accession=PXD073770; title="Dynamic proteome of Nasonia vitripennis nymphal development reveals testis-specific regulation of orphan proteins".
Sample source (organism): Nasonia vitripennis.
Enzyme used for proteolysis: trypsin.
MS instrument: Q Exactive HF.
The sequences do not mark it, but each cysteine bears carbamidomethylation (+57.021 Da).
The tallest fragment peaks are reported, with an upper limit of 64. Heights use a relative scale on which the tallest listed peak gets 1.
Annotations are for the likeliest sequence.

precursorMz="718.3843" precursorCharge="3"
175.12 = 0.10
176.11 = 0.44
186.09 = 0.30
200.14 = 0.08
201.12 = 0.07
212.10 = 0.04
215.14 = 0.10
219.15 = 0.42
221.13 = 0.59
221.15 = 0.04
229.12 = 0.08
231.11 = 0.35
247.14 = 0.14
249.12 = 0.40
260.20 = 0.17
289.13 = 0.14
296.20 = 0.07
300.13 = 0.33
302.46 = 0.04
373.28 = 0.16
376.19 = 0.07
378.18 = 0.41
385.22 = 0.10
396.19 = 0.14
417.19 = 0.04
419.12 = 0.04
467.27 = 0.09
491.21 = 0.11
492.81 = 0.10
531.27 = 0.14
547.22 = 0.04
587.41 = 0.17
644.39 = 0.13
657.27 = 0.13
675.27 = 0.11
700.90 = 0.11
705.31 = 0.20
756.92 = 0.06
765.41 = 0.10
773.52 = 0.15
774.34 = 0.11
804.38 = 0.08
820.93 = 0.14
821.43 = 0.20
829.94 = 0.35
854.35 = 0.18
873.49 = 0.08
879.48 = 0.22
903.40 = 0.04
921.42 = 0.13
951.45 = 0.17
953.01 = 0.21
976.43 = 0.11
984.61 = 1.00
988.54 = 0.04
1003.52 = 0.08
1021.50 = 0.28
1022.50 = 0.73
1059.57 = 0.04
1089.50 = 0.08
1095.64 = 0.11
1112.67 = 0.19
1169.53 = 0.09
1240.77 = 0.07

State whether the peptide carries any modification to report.
No reportable modification.

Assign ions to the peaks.
VT internal 201.12, PN internal 212.10, TI internal 215.14, FV-CO internal 219.15, a(2) 221.13, VE internal 229.12, b(2)-H2O 231.11, FV internal 247.14, b(2) 249.12, y(2) 260.20, CK internal 289.13, y(3) 373.28, FVE internal 376.19, b(3)-H2O 378.18, b(3) 396.19, CKQ internal 417.19, EEC internal 419.12, y(9)++ 492.81, EECK internal 547.22, y(5) 587.41, y(12)++ 700.90, y(13)++ 765.41, y(7) 773.52, y(14)-H2O++ 820.93, y(14)-NH3++ 821.43, y(14)++ 829.94, y(15)++ 879.48, y(16)++ 953.01, y(9) 984.61, y(17)++ 1003.52, y(10)-NH3 1095.64, y(10) 1112.67, b(9) 1169.53, y(11) 1240.77

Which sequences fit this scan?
{"FTFVEECKQPNSVTILLK": "99%"}

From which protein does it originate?
T-complex protein 1 subunit zeta (100116924, A0A7M7G7V0), residues 360 to 377.

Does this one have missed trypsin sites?
Missed after K8; count 1.

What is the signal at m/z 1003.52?
It is y(17)++ at m/z 1003.52: the last 17 residues (TFVEECKQPNSVTILLK), charge 2+.